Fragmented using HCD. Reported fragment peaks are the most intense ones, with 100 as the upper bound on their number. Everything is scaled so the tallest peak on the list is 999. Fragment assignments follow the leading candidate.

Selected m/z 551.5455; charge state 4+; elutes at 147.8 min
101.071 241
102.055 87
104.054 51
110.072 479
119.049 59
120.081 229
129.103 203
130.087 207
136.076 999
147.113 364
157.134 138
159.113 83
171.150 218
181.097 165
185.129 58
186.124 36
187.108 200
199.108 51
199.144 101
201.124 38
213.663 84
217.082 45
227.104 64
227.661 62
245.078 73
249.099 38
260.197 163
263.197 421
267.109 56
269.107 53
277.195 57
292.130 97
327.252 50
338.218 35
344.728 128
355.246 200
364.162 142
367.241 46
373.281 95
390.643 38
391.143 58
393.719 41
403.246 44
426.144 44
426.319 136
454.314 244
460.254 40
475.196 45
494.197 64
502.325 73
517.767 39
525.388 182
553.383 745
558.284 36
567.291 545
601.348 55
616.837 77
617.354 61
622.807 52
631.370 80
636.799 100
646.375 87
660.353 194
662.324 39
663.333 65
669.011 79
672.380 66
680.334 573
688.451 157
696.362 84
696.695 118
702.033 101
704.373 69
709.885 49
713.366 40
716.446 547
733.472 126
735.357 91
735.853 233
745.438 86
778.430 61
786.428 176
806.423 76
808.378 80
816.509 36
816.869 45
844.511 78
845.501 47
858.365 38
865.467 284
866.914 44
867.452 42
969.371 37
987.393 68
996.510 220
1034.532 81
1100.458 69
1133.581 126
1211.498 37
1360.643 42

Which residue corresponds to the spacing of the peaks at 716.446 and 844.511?
The distance between the peaks is 128.065, which fits the residue mass of glutamine (Q), 128.059.

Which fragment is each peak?
101.07: immonium Q, 102.06: immonium E, 104.05: immonium M, 110.07: immonium H, 120.08: immonium F, 129.10: y1-18, 130.09: y1-17, 136.08: immonium Y, 147.11: y1, 171.15: a2, 199.11: internal PE-28, 199.14: b2, 227.10: internal PE, 227.66: b4^2, 249.10: internal EH-18, 260.20: y2, 267.11: internal EH, 269.11: internal HM, 277.20: b5^2, 292.13: internal YQ, 327.25: a3, 338.22: b3-17, 355.25: b3, 364.16: internal PEH, 373.28: y3, 426.32: a4, 454.31: b4, 502.33: y4, 525.39: a5, 553.38: b5, 558.28: y9-18^2, 567.29: y9^2, 622.81: y10-18^2, 631.37: y5, 669.01: y16^3, 680.33: y11^2, 688.45: a6, 702.03: y17^3, 713.37: b12^2, 716.45: b6, 735.36: y12-18^2, 735.85: y12-17^2, 778.43: y6, 816.51: a7, 844.51: b7, 865.47: y7, 866.91: y14-17^2, 996.51: y8

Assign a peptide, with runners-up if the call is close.
1. VVRVVYQPEHMSFEELLK (confidence 0.99)

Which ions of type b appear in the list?
b2, b3, b4, b5, b6, b7 and b12.

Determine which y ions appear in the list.
y1, y2, y3, y4, y5, y6, y7, y8, y9, y11, y16 and y17.

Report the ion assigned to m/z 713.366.
m/z 713.366 is assigned as b12^2, that is, the first 12 residues (VVRVVYQPEHMS), charge 2+.

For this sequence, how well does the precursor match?
The error is +1.0 ppm relative to the theoretical m/z of 551.5450.